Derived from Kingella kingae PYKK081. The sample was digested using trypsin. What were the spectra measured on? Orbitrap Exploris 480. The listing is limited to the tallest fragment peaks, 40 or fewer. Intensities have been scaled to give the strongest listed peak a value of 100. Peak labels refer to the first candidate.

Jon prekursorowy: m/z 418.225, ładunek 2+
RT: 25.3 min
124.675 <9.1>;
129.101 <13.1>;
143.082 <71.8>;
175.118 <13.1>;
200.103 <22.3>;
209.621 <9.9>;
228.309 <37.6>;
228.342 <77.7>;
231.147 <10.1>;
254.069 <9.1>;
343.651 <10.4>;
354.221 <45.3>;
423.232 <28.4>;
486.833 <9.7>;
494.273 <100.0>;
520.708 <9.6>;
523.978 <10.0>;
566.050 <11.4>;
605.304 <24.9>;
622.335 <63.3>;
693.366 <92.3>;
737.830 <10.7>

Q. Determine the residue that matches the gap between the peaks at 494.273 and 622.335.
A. The gap is 128.062, which matches glutamine (Q), residue mass 128.059.

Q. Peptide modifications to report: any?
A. Negative.

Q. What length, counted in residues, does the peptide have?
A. It contains 8 residues.

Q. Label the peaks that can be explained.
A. y1+ +R at 175.118 | y3+ +TF at 423.232 | y4+ +A at 494.273 | y5+ +Q at 622.335 | y6+ +A at 693.366 | b2+ +AA at 143.082 | y5-NH3+ at 605.304 | internal AQ at 200.103

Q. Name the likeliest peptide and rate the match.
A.
* AAAQATFR, 99%